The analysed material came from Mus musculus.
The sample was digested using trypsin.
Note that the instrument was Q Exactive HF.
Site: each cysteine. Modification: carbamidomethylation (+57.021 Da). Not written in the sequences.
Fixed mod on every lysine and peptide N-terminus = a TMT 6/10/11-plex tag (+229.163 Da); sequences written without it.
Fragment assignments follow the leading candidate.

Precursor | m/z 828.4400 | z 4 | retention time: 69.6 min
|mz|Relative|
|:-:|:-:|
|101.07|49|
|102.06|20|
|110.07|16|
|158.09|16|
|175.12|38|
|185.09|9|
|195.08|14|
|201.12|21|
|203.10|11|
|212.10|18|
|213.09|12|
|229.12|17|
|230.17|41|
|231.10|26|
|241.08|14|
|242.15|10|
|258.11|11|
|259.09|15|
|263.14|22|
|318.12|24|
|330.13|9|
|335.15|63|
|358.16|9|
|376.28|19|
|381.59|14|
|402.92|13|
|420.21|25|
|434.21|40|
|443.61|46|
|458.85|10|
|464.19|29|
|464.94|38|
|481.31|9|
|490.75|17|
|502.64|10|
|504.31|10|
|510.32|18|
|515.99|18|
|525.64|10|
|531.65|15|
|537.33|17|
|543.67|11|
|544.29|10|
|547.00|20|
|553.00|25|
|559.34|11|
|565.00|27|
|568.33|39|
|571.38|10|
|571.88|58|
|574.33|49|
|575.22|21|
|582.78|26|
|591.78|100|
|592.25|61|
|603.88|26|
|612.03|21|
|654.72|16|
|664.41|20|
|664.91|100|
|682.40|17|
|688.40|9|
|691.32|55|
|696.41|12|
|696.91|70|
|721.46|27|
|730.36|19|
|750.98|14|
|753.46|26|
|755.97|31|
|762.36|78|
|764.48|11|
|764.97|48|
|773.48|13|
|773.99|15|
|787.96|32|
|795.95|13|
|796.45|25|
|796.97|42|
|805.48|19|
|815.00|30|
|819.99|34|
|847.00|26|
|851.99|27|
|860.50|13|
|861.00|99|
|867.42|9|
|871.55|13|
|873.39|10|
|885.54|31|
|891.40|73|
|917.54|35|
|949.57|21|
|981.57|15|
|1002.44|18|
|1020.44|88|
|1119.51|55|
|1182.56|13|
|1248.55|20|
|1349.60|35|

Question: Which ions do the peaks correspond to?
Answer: 175.12 -> y1; 335.15 -> y2; 464.19 -> y3; 592.25 -> y4; 691.32 -> y5; 762.36 -> y6; 891.40 -> y7; 1020.44 -> y8; 1119.51 -> y9; 1248.55 -> y10; 1349.60 -> y11; 603.88 -> b4²⁺; 402.92 -> b4³⁺; 696.91 -> b6²⁺; 464.94 -> b6³⁺; 753.46 -> b7²⁺; 502.64 -> b7³⁺; 796.97 -> b8²⁺; 531.65 -> b8³⁺; 861.00 -> b9²⁺; 574.33 -> b9³⁺; 917.54 -> b10²⁺; 612.03 -> b10³⁺; 981.57 -> b11²⁺; 654.72 -> b11³⁺; 688.40 -> b12³⁺; 158.09 -> y1-NH3; 318.12 -> y2-NH3; 575.22 -> y4-NH3; 873.39 -> y7-H2O; 1002.44 -> y8-H2O; 787.96 -> b8-H2O²⁺; 851.99 -> b9-H2O²⁺; 201.12 -> internal LS; 203.10 -> internal TE-CO; 213.09 -> internal TE-H2O; 229.12 -> internal DL; 231.10 -> internal TE; 241.08 -> internal EE-H2O; 242.15 -> internal QL; 258.11 -> internal QE; 259.09 -> internal EE; 330.13 -> internal EEA; 358.16 -> internal EVE; 101.07 -> imm Q; 102.06 -> imm E; 230.17 -> whole tag

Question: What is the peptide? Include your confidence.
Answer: KKM(+15.99)DADLSQLQTEVEEAVQECR
ID confidence: near certain, 99%
Other contenders: nothing close

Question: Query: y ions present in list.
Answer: y1, y2, y3, y4, y5, y6, y7, y8, y9, y10 and y11.